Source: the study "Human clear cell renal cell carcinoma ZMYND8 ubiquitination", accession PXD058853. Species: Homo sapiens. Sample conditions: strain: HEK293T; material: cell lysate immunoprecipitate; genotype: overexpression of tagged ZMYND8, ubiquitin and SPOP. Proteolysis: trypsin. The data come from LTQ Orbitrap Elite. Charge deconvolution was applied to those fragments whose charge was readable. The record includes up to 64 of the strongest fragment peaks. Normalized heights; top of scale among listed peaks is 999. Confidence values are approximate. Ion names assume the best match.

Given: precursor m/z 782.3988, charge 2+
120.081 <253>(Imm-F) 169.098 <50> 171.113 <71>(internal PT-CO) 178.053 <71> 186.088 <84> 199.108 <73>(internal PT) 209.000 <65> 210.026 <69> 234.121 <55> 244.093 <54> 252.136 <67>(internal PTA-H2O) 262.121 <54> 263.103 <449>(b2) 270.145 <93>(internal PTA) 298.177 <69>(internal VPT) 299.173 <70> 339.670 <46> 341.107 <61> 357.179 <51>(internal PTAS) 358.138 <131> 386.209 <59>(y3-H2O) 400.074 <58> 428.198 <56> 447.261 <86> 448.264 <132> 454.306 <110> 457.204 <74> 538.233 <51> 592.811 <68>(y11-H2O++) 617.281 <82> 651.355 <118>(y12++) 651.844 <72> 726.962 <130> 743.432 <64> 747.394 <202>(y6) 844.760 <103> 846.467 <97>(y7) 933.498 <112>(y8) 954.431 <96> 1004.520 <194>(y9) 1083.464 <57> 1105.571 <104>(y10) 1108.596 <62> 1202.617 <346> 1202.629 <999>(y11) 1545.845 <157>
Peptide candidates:
1) FDVPTASVTEIQEK	very high
PTMs: none
Formula: C69H110N16O25
Monoisotopic mass: 1562.7828 Da
Share of listed intensity explained: 55%
Source protein: Nucleolar RNA helicase 2 (DDX21, Q9NR30)
Protein's organism: Homo sapiens